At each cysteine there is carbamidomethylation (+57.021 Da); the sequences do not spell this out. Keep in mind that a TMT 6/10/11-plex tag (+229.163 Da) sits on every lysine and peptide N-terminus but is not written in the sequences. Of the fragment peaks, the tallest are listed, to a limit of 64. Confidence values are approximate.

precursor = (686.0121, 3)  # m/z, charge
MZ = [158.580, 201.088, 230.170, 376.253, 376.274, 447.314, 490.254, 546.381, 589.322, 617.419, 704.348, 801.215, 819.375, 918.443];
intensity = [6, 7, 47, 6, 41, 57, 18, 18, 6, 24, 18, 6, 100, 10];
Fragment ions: 376.274 = y1 +K, 447.314 = y2 +A, 546.381 = y3 +V, 617.419 = y4 +A, 490.254 = b2 +ME, 589.322 = b3 +V, 704.348 = b4 +D, 819.375 = b5 +D, 918.443 = b6 +V, 201.088 = internal EA, 230.170 = whole tag
Candidate: MEVDDVSSSMEAVAK [99%]
Mods: only the fixed ones
Theoretical neutral mass: 2055.0270 Da
Error: -6.1 ppm
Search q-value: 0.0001
Organism: Danio rerio
Measured neutral mass: 2055.014 Da
Residues the ladder does not order: M1-E2, S7-E11

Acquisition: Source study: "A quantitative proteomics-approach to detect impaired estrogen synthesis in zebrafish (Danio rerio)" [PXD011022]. The sample was prepared from Danio rerio. Sample details: material: liver; time: 21 days exposure. The peptides come from proteins digested with trypsin. Spectra were acquired on Q Exactive.